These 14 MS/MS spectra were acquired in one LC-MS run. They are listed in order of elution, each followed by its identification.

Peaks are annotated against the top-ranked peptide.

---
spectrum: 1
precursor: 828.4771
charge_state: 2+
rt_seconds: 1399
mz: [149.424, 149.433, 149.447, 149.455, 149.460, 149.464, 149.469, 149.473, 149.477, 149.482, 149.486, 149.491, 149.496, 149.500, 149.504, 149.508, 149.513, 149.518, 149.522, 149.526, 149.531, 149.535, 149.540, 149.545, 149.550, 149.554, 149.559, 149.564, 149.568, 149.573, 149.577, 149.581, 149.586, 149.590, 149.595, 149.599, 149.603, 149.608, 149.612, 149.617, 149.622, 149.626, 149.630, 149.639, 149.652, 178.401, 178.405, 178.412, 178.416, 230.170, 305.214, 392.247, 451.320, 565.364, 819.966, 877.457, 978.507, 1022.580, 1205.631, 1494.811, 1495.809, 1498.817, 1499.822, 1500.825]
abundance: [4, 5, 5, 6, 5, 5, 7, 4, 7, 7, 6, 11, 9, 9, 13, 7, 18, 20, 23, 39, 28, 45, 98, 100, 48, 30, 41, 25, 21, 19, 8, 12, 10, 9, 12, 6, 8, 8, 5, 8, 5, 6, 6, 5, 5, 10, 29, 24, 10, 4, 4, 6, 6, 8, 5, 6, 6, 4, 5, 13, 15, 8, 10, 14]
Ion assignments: y2 565.364, b6 978.507, y1 451.320, b1 392.247, b5 877.457, precursor-NH3++ 819.966, b8 1205.631, intact tag 305.214, y6 1022.580
Peptide call: (+304.21)-SLENETLNK(+304.21) (90%)
Elemental formula: C59[13C]14H124N14[15N]4O24
Theoretical neutral mass: 1654.9387 Da
Error: +0.6 ppm
Backbone bonds with an ion: 6 of 8
Residues the ladder does not order: L2-E3, N4-E5

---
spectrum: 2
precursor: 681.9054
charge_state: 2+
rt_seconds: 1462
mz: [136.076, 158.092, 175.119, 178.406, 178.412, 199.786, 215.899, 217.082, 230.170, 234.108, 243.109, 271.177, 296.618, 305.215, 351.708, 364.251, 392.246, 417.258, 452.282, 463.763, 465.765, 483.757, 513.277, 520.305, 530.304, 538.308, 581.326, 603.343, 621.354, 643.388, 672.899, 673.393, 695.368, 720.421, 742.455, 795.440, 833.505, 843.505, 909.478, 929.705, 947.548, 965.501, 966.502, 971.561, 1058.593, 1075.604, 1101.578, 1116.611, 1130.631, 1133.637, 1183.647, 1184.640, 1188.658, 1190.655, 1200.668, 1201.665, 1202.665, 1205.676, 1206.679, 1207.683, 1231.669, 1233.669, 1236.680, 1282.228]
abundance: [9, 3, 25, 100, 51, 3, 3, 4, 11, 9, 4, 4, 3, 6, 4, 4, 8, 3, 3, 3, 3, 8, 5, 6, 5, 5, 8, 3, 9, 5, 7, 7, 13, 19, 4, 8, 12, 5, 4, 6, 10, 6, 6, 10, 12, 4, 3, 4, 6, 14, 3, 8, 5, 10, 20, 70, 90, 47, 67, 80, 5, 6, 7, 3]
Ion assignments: y1 175.119, b4 720.421, b5 833.505, y8 971.561, b6 947.548, b3 621.354, b1 392.246, precursor-NH3++ 673.393, precursor-H2O++ 672.899, b2 520.305, intact tag 305.215, y7 843.505, y5 643.388, y4 530.304, y4-NH3 513.277, y2-NH3 271.177, y6 742.455, b7 1075.604, a1 364.251, y1-NH3 158.092, b3-H2O 603.343
Peptide call: (+304.21)-SQTVLNQLR (99%)
Elemental formula: C52[13C]7H104N16[15N]2O18
Theoretical neutral mass: 1361.7952 Da
Error: +0.8 ppm
Backbone bonds with an ion: 8 of 8
Residues the ladder does not order: none

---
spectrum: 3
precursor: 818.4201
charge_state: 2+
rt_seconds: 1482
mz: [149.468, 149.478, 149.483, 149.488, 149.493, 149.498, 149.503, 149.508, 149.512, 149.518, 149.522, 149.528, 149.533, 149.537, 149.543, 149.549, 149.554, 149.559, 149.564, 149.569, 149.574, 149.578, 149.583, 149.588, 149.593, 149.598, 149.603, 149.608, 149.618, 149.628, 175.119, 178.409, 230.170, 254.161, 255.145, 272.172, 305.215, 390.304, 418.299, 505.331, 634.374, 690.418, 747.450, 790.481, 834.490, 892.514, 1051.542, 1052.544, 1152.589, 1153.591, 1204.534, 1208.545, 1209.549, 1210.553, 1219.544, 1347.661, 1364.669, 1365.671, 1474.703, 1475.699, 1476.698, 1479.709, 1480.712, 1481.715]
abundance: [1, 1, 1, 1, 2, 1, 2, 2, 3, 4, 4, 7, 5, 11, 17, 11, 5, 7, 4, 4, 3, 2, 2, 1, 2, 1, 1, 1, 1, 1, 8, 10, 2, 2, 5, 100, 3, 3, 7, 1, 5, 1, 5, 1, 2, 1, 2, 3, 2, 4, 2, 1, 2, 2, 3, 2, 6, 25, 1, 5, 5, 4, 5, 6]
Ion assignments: y2 272.172, y1 175.119, b1 418.299, b10 1364.669, y2-NH3 255.145, b3 634.374, a1 390.304, intact tag 305.215, b5 834.490, y2-H2O 254.161, b8 1152.589, b7 1051.542, b2 505.331
Peptide call: (+304.21)-ISELSGC(+57.02)TPDPR (99%)
Elemental formula: C62[13C]7H115N17[15N]2O24S
Theoretical neutral mass: 1634.8259 Da
Error: -0.1 ppm
Backbone bonds with an ion: 8 of 11
Residues the ladder does not order: L4-S5, G6-C7, P9-D10

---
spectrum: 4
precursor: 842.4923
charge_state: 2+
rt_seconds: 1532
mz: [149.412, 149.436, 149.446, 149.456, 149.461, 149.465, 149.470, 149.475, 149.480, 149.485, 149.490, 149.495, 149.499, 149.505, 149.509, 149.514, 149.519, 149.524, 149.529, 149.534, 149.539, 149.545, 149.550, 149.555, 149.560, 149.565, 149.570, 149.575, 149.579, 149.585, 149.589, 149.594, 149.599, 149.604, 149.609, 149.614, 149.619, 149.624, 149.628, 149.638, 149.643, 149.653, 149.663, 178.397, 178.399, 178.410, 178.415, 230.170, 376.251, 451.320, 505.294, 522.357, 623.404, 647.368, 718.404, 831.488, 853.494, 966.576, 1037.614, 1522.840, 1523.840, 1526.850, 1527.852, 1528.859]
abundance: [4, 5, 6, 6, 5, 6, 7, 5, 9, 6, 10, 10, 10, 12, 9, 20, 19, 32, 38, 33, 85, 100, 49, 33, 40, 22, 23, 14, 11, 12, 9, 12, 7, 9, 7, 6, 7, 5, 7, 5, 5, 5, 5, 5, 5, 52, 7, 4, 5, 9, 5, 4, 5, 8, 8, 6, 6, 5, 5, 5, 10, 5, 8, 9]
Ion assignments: y1 451.320, b5 718.404, b4 647.368, y5 853.494, b6 831.488, y7 1037.614, y3 623.404, b1 376.251, b2 505.294, y6 966.576, y2 522.357
Peptide call: (+304.21)-AEAAALTETAK(+304.21) (90%)
Elemental formula: C61[13C]14H128N14[15N]4O24
Theoretical neutral mass: 1682.9700 Da
Error: +0.0 ppm
Backbone bonds with an ion: 8 of 10
Residues the ladder does not order: T7-E8

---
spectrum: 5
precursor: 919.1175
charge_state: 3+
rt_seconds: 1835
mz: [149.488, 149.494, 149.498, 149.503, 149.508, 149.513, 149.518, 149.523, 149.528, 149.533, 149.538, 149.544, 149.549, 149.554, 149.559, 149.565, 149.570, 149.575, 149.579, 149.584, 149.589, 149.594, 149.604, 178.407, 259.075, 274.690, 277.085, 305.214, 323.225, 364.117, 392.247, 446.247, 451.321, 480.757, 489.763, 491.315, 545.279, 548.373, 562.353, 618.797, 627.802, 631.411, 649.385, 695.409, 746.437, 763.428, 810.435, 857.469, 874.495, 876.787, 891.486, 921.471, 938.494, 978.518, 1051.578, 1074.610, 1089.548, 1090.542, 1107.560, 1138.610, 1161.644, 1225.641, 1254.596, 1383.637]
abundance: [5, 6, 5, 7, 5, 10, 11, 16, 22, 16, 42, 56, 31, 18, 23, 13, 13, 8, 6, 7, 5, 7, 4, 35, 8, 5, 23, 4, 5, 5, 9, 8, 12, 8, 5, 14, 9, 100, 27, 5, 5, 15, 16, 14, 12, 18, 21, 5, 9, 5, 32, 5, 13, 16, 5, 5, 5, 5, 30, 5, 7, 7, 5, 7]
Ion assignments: y2 548.373, b6 891.486, b8 1107.560, b3 562.353, internal EM(+15.99) 277.085, y4 810.435, b5 763.428, b4 649.385, b7 978.518, y3-CH4SO 631.411, b2 491.315, y3 695.409, y5 938.494, y4-CH4SO 746.437, y1 451.321, b1 392.247, y5-CH4SO 874.495, internal EM(+15.99)-H2O 259.075, b10 1383.637, y8 1225.641, y8-CH4SO 1161.644, b9 1254.596, y5-NH3 921.471, b8-NH3 1090.542, y7-CH4SO 1074.610, internal SEM(+15.99) 364.117, b8-H2O 1089.548, y7 1138.610, y2++ 274.690, y6 1051.578, intact tag 305.214
Peptide call: (+304.21)-SVASNQSEM(+15.99)EFSSLQDM(+15.99)PK(+304.21) (99%)
Elemental formula: C103[13C]14H189N25[15N]4O42S2
Theoretical neutral mass: 2754.3337 Da
Error: -1.1 ppm
Backbone bonds with an ion: 18 of 18
Residues the ladder does not order: none

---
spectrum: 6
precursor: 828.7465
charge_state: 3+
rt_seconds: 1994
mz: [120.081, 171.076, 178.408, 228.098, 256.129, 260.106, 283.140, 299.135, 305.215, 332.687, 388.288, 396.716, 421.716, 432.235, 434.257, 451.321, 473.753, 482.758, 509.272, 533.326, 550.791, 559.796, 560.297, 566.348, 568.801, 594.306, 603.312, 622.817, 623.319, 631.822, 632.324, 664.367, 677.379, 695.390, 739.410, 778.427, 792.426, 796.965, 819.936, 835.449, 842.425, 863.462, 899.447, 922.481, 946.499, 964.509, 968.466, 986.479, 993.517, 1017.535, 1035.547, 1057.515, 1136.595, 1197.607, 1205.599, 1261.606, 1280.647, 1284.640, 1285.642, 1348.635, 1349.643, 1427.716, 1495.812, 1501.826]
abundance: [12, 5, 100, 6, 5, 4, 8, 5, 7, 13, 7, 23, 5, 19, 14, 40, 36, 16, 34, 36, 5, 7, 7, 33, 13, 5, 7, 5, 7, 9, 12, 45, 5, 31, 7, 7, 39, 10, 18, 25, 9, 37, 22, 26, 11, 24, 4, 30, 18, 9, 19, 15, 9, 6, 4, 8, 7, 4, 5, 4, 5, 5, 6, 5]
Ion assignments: b3 664.367, y1 451.321, b4 792.426, b5 863.462, b2 533.326, y2 566.348, y3 695.390, y6 986.479, y6-CH4SO 922.481, y5-CH4SO 835.449, b6 964.509, y5 899.447, b7 1035.547, y7-CH4SO 993.517, y7 1057.515, b1 434.257, Imm-F 120.081, b6-H2O 946.499, y4 842.425, b7-H2O 1017.535, b8 1136.595, y9 1261.606, y4-CH4SO 778.427, b10 1280.647, intact tag 305.215, y9-CH4SO 1197.607, y3-H2O 677.379, b11 1427.716, y4++ 421.716, y10 isotope 1349.643, y10-CH4SO isotope 1285.642, y10 1348.635, internal MQ 260.106, y6-H2O 968.466, y10-CH4SO 1284.640
Peptide call: (+304.21)-EVMQATATSGFASGM(+15.99)EDK(+304.21) (99%)
Elemental formula: C92[13C]14H172N22[15N]4O37S2
Theoretical neutral mass: 2483.2169 Da
Error: +0.3 ppm
Backbone bonds with an ion: 17 of 17
Residues the ladder does not order: none

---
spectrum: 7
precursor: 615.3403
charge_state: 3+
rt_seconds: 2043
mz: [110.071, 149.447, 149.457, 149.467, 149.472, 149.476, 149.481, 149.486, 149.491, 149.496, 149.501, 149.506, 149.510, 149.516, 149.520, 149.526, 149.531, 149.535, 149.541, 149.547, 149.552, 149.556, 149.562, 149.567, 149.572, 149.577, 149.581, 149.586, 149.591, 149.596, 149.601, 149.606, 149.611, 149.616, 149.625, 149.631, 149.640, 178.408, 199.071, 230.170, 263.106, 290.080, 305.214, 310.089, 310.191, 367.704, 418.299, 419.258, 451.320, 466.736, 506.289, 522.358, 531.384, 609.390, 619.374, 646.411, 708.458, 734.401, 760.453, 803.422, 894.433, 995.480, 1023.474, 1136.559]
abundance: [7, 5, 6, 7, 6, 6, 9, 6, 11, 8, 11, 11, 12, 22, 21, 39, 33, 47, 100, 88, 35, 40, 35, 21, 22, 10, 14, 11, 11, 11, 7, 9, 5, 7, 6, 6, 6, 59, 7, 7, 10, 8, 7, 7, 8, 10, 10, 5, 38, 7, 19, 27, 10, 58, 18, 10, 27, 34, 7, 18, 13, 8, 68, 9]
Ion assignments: b6 1023.474, y3 609.390, y1 451.320, b4 734.401, y4 708.458, y2 522.358, b2 506.289, b3 619.374, b5 894.433, b7 1136.559, a6 995.480, intact tag 305.214, b1 419.258
Peptide call: (+304.21)-NSLDC(+57.02)EIVSAK(+304.21) (99%)
Elemental formula: C66[13C]14H136N16[15N]4O26S
Theoretical neutral mass: 1843.0006 Da
Error: -0.9 ppm
Backbone bonds with an ion: 10 of 10
Residues the ladder does not order: none

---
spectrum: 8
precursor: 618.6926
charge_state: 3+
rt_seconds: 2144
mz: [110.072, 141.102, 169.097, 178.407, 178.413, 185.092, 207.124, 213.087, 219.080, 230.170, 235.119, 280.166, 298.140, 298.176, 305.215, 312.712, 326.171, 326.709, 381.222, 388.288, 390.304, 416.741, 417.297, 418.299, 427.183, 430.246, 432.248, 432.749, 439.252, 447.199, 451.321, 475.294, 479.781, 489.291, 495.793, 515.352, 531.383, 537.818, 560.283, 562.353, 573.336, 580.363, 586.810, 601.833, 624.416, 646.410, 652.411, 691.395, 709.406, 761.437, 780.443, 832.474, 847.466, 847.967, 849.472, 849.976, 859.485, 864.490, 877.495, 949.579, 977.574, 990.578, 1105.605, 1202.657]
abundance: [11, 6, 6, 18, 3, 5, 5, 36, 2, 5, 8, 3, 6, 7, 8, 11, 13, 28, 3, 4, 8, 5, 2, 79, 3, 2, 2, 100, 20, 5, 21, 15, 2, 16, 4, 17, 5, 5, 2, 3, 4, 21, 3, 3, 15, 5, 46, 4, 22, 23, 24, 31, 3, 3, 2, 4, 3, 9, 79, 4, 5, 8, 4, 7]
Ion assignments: b5++ 432.749, b1 418.299, y5 877.495, b3 652.411, internal PD 213.087, b3++ 326.709, y4 780.443, y3 709.406, y1 451.321, y2 580.363, y5++ 439.252, b2 515.352, b6++ 489.291, a3 624.416, internal PDL 326.171, Imm-H 110.072, b5 864.490, y6 990.578, a1 390.304, internal PH 235.119, intact tag 305.215, y8 1202.657, internal PA 169.097, internal PAE 298.140, internal PA-CO 141.102, internal PH-CO 207.124, b7++ 537.818, b6 977.574, internal PHPD 447.199, internal PD-CO 185.092, y6++ 495.793, y3-H2O 691.395, a6 949.579, y7 1105.605, b8++ 573.336, internal PAEE 427.183, y2-H2O 562.353, y8++ 601.833, y5-H2O 859.485, internal PHPDL 560.283, y5-H2O++ 430.246
Peptide call: (+304.21)-LPHPDLPAEEK(+304.21) (99%)
Elemental formula: C72[13C]14H138N16[15N]4O24
Theoretical neutral mass: 1853.0544 Da
Error: +0.8 ppm
Backbone bonds with an ion: 10 of 10
Residues the ladder does not order: none

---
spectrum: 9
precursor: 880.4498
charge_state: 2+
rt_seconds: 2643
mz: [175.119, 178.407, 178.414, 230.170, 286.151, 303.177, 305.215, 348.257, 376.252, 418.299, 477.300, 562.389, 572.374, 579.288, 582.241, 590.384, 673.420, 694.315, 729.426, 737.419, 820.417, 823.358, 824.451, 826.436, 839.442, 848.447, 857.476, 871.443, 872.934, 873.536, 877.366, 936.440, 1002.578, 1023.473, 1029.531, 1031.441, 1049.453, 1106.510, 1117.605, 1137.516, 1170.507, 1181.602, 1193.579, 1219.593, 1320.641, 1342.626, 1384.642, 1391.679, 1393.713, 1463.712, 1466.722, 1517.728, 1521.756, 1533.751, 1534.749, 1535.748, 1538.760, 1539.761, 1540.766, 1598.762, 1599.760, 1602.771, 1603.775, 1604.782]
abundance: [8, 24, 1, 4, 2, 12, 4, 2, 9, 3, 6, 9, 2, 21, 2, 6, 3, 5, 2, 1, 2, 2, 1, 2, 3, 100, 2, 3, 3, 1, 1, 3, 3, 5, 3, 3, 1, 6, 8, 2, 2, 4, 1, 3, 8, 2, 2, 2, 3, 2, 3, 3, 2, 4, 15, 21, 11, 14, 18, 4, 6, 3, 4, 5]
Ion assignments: precursor-CH4SO++ 848.447, y4 579.288, y2 303.177, a3 562.389, b1 376.252, y11-CH4SO 1320.641, y1 175.119, b8-CH4SO 1117.605, b3 590.384, y9-CH4SO 1106.510, b2 477.300, y5 694.315, y8 1023.473, b8 1181.602, intact tag 305.215, y10-CH4SO 1219.593, y7 936.440, b10-CH4SO 1393.713, b7-CH4SO 1002.578, b4-CH4SO 673.420, precursor-H2O++ 871.443, y2-NH3 286.151, a1 348.257, y11 1384.642, b3-H2O 572.374, y9 1170.507, y6 823.358, b5 824.451, b4 737.419, b6-CH4SO 873.536
Peptide call: (+304.21)-ATIM(+15.99)SLEDFEQR (99%)
Elemental formula: C69[13C]7H123N17[15N]2O26S
Theoretical neutral mass: 1758.8783 Da
Error: +3.8 ppm
Backbone bonds with an ion: 10 of 11
Residues the ladder does not order: F9-E10

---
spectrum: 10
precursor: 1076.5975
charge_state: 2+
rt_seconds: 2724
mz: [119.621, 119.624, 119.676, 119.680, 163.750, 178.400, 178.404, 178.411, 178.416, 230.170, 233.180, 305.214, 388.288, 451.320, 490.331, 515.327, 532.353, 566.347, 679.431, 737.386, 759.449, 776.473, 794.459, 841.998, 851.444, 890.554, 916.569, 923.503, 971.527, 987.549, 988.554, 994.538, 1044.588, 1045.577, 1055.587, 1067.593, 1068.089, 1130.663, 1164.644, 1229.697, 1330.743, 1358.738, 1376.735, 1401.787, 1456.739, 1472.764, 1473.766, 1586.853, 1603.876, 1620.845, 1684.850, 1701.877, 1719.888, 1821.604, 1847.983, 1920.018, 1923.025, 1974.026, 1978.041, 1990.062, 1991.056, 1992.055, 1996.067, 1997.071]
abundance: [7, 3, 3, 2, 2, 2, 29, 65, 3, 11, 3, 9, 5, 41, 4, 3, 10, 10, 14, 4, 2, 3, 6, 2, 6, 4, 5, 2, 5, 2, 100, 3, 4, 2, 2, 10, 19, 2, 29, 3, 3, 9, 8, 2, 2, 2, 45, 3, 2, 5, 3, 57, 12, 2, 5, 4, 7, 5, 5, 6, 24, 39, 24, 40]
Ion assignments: b6 988.554, b13 1701.877, b11 1473.766, y1 451.320, y8 1164.644, precursor-NH3++ 1068.089, y3 679.431, y2 566.347, precursor-H2O++ 1067.593, b2 532.353, b10 1358.738, intact tag 305.214, y10 1376.735, y4 794.459, b13++ 851.444, y12 1620.845, b6-NH3 971.527, b11++ 737.386, b2-NH3 515.327, b9 1229.697, b13-NH3 1684.850, a10 1330.743, b12 1586.853, b4 776.473, y6 994.538, y5 923.503, b11-NH3 1456.739, b7 1045.577, b4-NH3 759.449
Peptide call: (+304.21)-ARPFPDGLAEDIDK(+304.21) (99%)
Elemental formula: C84[13C]14H156N20[15N]4O29
Theoretical neutral mass: 2151.1821 Da
Error: -0.8 ppm
Backbone bonds with an ion: 10 of 13
Residues the ladder does not order: A1-R2, P3-F4, P5-D6

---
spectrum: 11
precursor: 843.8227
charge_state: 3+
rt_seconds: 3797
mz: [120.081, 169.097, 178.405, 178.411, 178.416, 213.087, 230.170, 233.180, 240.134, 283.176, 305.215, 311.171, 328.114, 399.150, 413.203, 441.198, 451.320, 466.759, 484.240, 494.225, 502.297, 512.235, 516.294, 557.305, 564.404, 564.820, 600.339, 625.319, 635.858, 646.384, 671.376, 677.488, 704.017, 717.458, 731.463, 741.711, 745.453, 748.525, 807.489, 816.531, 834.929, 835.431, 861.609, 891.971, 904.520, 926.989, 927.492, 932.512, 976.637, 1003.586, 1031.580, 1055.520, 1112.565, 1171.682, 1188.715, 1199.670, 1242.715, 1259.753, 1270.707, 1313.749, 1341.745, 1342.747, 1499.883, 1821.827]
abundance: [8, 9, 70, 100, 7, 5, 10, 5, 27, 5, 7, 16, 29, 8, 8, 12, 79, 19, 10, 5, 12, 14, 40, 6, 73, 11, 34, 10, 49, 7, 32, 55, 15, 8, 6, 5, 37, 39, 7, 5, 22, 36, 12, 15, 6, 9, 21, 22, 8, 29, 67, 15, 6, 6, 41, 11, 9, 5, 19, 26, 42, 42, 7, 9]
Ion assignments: y1 451.320, y2 564.404, b7 1031.580, y3 677.488, b10++ 635.858, b11 isotope 1342.747, b11 1341.745, y8 1188.715, b7++ 516.294, y4 748.525, b14++ isotope 835.431, b9++ 600.339, b11++ 671.376, internal PDD 328.114, a7 1003.586, internal PAA 240.134, a11 1313.749, b14++ 834.929, b6 932.512, b6++ 466.759, b10 1270.707, internal PAAA 311.171, internal PDDLA 512.235, internal PDDL 441.198, y5 861.609, b8++ 564.820, b9 1199.670, internal PDDLAL 625.319, y9-NH3 1242.715, internal PA 169.097, b16++ 926.989, internal APDD 399.150, y6 976.637, intact tag 305.215, y8-NH3 1171.682, a6 904.520, y9 1259.753, internal PD 213.087
Peptide call: (+304.21)-REEAAAVPAAAPDDLALLK(+304.21) (99%)
Elemental formula: C100[13C]14H191N25[15N]4O34
Theoretical neutral mass: 2528.4459 Da
Error: +0.1 ppm
Backbone bonds with an ion: 12 of 18
Residues the ladder does not order: R1-A6, P12-D13

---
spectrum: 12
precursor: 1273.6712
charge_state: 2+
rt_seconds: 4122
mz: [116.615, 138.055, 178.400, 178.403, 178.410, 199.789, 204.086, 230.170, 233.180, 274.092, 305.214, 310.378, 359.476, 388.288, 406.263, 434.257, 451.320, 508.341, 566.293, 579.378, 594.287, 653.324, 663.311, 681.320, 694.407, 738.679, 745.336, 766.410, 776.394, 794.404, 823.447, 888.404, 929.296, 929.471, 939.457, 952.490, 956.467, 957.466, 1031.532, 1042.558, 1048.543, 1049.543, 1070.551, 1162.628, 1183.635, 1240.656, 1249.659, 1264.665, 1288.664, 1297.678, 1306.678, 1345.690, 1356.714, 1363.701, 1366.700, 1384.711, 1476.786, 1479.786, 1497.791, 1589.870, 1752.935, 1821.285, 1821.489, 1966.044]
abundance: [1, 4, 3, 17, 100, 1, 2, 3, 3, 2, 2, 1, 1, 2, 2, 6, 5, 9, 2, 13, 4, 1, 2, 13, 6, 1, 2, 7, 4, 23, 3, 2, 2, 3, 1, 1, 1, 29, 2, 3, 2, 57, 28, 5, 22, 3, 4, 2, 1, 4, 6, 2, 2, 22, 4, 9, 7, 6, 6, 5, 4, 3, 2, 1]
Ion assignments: y7 1049.543, b5 957.466, b6 1070.551, b4 794.404, y11 1363.701, b7 1183.635, y3 579.378, b3 681.320, y2 508.341, b10 1384.711, y12 1476.786, a4 766.410, b11-H2O 1479.786, y4 694.407, b1 434.257, y10 1306.678, b11 1497.791, y8 1162.628, y1 451.320, y13 1589.870, y9 1249.659, b4-H2O 776.394, b10-H2O 1366.700, y14 1752.935, b9 1297.678, b2 594.287, b8 1240.656, y5 823.447, a6 1042.558, a5 929.471, a10 1356.714, y7-H2O 1031.532, intact tag 305.214, b3-H2O 663.311, a2 566.293, precursor-H2O++ 1264.665, y11-H2O 1345.690, a1 406.263, a3 653.324, y6 952.490, b5-H2O 939.457, y10-H2O 1288.664
Peptide call: (+304.21)-EC(+57.02)SIYLIGGSIPEEDAGK(+304.21) (99%)
Elemental formula: C99[13C]14H182N22[15N]4O37S
Theoretical neutral mass: 2545.3231 Da
Error: +1.9 ppm
Backbone bonds with an ion: 17 of 17
Residues the ladder does not order: none

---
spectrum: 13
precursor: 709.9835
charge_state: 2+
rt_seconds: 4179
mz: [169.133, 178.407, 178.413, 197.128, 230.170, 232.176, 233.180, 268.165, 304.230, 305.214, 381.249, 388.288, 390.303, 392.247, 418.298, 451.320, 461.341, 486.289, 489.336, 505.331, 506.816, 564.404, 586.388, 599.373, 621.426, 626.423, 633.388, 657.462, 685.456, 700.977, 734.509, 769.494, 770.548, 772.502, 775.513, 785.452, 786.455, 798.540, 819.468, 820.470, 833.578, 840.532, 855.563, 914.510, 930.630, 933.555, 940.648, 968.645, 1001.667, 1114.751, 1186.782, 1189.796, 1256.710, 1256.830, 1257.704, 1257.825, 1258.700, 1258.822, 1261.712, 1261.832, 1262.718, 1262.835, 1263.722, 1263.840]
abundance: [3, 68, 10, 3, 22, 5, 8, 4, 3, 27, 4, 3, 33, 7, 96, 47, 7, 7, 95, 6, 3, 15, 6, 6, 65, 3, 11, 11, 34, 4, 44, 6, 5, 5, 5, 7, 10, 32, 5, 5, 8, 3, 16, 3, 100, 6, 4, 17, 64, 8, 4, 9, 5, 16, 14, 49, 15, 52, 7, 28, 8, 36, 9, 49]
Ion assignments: y6 930.630, b1 418.298, b2 489.336, y3 621.426, y7 1001.667, y1 451.320, y4 734.509, b4 685.456, a1 390.303, b5 798.540, intact tag 305.214, b7 968.645, b6 855.563, y2 564.404, a4 657.462, y5 833.578, a2 461.341, b3 586.388, a5 770.548, internal APV 268.165, a7 940.648, internal APVI 381.249, precursor-H2O++ 700.977, internal PV 197.128, internal PV-CO 169.133
Peptide call: (+304.21)-IAPVIGLK(+304.21) (99%)
Elemental formula: C55[13C]14H121N11[15N]4O15
Theoretical neutral mass: 1417.9518 Da
Error: +0.5 ppm
Backbone bonds with an ion: 7 of 7
Residues the ladder does not order: none

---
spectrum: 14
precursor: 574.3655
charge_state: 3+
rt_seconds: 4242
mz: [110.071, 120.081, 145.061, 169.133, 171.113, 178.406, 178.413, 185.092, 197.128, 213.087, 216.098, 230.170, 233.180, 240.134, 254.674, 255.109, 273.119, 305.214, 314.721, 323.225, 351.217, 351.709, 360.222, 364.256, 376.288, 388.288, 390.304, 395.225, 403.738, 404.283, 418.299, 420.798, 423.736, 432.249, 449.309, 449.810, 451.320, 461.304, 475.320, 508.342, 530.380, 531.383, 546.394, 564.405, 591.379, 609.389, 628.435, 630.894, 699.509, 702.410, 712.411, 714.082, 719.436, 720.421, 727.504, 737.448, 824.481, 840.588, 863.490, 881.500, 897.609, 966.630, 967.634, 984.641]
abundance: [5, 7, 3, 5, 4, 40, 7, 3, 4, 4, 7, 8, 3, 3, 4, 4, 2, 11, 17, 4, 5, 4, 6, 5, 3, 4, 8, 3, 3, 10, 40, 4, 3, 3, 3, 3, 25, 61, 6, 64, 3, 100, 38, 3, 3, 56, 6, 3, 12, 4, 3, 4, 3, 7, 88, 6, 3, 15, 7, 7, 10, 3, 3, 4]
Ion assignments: b2 531.383, b4 727.504, y2 508.342, y3 609.389, b1 418.299, y1 451.320, b5 840.588, a4 699.509, intact tag 305.214, b6 897.609, a1 390.304, internal SQ 216.098, y6 881.500, y4-NH3 720.421, y6-H2O 863.490, b3 628.435, y4 737.448, y4-H2O++ 360.222, internal PV-CO 169.133, internal GSQ-H2O 255.109, y2++ 254.674, internal LG 171.113, b7 984.641, internal PV 197.128, y6-H2O++ 432.249, b7-H2O isotope 967.634, internal GS 145.061, y3-H2O 591.379, b7-H2O 966.630, y4-H2O 719.436, y5 824.481, y5-H2O++ 403.738, internal GSQ 273.119
Peptide call: (+304.21)-ILPVLGSQTGK(+304.21) (99%)
Elemental formula: C66[13C]14H139N15[15N]4O21
Theoretical neutral mass: 1720.0744 Da
Error: +0.2 ppm
Backbone bonds with an ion: 10 of 10
Residues the ladder does not order: none

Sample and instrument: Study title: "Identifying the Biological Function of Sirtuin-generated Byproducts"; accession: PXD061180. The biological material was derived from Homo sapiens. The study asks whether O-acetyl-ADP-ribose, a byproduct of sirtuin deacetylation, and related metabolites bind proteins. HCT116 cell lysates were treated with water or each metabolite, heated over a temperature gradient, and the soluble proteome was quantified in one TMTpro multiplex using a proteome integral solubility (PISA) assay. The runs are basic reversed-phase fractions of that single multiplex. The sample: strain: HCT116; material: cell lysate; extract: soluble fraction after 48-58 °C heat gradient; multiplexed treatments: water control, O-acetyl-ADP-ribose, ADP-ribose, nicotinamide, NAD, AMP (1 mM each). Digestion of the proteins employed trypsin. For these measurements the instrument was Orbitrap Fusion Lumos and fragmentation was done by HCD.